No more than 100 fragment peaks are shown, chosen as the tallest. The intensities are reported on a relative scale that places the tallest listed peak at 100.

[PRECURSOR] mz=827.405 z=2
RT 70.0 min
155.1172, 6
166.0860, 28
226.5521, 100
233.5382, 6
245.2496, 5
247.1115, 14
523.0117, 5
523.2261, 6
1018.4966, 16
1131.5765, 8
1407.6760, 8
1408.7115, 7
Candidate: VM[+15.9949]FEIGGVDEETAIK
Confidence: 60%
Competing matches: something unlisted (prob. 40%)
Precursor neutral mass: 1652.795 Da
Peak annotations:
247.1115 → b2
523.2261 → b4
1018.4966 → y10
1131.5765 → y11
1407.6760 → y13

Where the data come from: Conditions of this sample: organism: Fervidobacterium sp; strain: DSM 21710; genome: CP126500. Enzyme: trypsin. The peptides were measured on Orbitrap Exploris 480.